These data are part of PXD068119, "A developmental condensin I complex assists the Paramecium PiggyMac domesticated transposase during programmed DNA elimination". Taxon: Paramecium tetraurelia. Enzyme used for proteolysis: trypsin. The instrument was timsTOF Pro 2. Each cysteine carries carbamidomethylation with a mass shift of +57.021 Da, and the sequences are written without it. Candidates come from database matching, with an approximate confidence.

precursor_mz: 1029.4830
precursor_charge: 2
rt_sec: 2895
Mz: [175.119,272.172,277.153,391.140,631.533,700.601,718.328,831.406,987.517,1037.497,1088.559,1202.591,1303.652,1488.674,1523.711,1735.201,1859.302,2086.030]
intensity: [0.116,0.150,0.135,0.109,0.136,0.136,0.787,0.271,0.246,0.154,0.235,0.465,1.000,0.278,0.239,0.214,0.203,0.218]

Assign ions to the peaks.
175.119 = y1; 272.172 = y2; 718.328 = y6; 831.406 = y7; 987.517 = y9; 1088.559 = y10; 1202.591 = y11; 1303.652 = y12; 1523.711 = y14; 277.153 = b2

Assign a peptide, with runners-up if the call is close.
LYEEGYTNTGVIGCTQPR, 99%

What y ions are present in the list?
y1, y2, y6, y7, y9, y10, y11, y12 and y14.

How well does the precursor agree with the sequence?
With a calculated m/z of 1029.4835, the error comes to -0.5 ppm.

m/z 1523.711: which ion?
The peak at m/z 1523.711 comes from y14, that is, the last 14 residues (GYTNTGVIGCTQPR), charge 1+.

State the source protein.
RNA helicase (GSPATT00013345001, A0D4B2), residues 354 to 371 (not unique: other genes encoding it, 1).